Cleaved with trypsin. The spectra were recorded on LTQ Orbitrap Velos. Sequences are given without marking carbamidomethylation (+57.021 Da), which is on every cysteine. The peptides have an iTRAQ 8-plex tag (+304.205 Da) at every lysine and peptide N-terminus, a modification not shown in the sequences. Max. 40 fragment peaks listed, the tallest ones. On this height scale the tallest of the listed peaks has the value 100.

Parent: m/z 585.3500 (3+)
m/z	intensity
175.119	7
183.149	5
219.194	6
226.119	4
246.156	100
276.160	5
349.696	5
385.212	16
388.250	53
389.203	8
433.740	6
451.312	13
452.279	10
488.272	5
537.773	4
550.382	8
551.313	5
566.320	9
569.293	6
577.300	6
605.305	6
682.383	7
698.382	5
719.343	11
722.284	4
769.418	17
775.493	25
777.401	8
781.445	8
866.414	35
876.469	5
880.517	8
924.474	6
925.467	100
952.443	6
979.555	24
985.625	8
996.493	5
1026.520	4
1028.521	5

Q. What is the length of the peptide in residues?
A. 10 residues.

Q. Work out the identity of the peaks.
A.
451.31 y1
550.38 y2
775.49 y4
388.25 y4²⁺
985.63 y6
551.31 b2
698.38 b3
769.42 b4
979.56 b6

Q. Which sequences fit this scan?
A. VM[+15.9949]FAPIPQVK
Est. probability: 99%

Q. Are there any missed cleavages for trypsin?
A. There are none.

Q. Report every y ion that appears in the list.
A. y1, y2, y4 and y6.

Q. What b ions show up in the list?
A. b2, b3, b4 and b6.

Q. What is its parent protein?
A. ATPase F1/V1/A1 complex alpha/beta subunit nucleotide-binding domain-containing protein (PTTT1_LOCUS320, A0A8J9X0G6), residues 231 to 240.